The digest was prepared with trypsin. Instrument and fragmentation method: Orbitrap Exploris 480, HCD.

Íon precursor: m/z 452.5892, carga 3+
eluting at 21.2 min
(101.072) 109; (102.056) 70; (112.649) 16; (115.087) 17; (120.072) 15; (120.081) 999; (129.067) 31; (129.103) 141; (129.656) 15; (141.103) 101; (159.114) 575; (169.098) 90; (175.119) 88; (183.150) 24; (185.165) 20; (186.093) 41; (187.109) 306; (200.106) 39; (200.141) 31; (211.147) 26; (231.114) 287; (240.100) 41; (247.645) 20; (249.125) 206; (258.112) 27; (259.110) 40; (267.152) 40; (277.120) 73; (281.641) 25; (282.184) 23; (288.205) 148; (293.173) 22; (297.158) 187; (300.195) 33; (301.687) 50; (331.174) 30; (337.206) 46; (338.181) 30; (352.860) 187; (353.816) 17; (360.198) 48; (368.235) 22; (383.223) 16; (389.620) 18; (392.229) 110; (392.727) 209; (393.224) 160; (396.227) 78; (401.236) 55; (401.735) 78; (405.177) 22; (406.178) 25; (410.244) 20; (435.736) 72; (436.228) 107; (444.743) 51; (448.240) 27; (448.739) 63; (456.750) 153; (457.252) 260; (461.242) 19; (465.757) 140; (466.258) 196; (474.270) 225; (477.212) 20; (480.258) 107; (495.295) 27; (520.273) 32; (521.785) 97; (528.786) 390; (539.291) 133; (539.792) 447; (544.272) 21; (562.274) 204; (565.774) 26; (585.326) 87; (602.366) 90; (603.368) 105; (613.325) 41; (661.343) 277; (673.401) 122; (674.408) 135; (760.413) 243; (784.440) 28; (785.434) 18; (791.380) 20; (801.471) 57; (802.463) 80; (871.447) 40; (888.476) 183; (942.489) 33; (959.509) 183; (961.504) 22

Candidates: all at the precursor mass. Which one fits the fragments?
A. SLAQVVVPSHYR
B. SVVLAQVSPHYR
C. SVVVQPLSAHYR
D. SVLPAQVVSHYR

The answer is D, SVLPAQVVSHYR.

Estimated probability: 99%
Peaks accounted for: 159.114 a2 | 528.786 y9^2+ | 187.109 b2 | 661.343 y5 | 760.413 y6 | 562.274 y4 | 297.158 PAQ internal | 352.860 y9^3+ | 888.476 y7 | 959.509 y8 | 101.072 Q immonium | 436.228 y7-17^2+ | 480.258 y8^2+ | 169.098 b2-18 | 175.119 y1 | 585.326 y10^2+ | 396.227 PAQV internal | 435.736 y7-18^2+ | 444.743 y7^2+ | 871.447 y7-17 | 942.489 y8-17 | 300.195 b3 | 520.273 y9-17^2+ | 331.174 y5^2+ | 338.181 y2 | 495.295 PAQVV internal | 281.641 y4^2+ | 282.184 b3-18 | 410.244 LPAQ internal